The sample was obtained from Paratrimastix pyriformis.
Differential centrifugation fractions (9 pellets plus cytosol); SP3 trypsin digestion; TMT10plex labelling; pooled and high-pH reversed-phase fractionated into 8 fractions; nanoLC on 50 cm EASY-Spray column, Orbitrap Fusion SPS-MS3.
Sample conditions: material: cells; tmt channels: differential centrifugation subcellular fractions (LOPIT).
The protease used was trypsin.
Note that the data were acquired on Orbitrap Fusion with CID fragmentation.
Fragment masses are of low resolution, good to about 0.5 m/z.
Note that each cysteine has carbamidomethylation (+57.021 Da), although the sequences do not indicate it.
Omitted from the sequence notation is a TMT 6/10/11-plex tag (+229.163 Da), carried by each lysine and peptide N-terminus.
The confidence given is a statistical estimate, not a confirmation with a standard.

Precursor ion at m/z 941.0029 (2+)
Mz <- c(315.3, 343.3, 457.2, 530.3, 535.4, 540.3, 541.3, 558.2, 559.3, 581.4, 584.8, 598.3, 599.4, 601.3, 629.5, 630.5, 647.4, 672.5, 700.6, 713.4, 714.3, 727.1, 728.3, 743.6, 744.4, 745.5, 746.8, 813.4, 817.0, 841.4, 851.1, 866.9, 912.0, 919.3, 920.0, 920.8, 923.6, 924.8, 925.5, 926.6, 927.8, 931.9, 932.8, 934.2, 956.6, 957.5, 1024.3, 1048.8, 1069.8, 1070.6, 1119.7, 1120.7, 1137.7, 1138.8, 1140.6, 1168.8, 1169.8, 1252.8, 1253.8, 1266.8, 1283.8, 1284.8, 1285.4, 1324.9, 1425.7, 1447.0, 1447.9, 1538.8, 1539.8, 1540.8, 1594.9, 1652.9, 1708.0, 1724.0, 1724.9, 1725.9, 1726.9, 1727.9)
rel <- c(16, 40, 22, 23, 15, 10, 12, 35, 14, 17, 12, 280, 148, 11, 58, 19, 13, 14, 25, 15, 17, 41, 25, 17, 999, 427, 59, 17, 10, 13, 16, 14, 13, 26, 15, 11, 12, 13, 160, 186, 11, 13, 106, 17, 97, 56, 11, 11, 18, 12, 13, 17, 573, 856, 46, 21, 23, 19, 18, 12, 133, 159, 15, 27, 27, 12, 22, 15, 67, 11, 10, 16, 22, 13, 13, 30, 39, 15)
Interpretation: LNTADPDLVDYFLR (prob. 0.99)
Modifications: only the fixed ones
Calculated mass: 1879.9883 Da
Precursor error: +1.6 ppm
Matched intensity: 55%
Backbone bonds with an ion: 8 of 13
Protein's organism: Paratrimastix pyriformis
Measured neutral mass: 1879.991 Da
Fragment matches:
343.3 → b1
457.2 → b2
530.3 → a3
558.2 → b3
559.3 → b3+i
598.3 → y4
629.5 → b4
630.5 → b4+i
744.4 → b5
745.5 → b5+i
925.5 → y7
956.6 → b7
957.5 → b7+i
1137.7 → y9
1140.6 → a9
1168.8 → b9
1283.8 → b10